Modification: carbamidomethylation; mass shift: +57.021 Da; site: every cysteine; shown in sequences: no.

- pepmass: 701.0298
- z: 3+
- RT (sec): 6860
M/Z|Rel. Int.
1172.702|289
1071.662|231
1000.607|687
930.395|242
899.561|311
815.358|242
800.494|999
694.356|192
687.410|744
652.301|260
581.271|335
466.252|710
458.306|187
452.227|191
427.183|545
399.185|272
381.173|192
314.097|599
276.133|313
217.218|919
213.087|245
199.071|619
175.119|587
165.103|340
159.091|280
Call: TN[Ammonia-loss]DIAGDGTTTATVLTQAIVR
Assignment confidence: 0.75
Other contenders: anything else 0.25
Precursor neutral mass: 2100.068 Da
Interpreted peaks:
175.119,y1+
199.071,b2+
314.097,b3+
399.185,a4+
427.183,b4+
458.306,y4+
687.410,y6+
800.494,y7+
899.561,y8+
1000.607,y9+
1071.662,y10+
1172.702,y11+

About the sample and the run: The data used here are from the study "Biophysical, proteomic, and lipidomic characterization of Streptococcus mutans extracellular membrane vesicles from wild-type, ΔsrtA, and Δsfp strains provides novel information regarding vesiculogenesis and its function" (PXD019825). Species: Streptococcus mutans serotype C. Sample details: material: cytoplasmic membrane; medium: Terleckyj defined medium; genotype: sfp deletion. The protease here was trypsin. The instrument used was Q Exactive HF.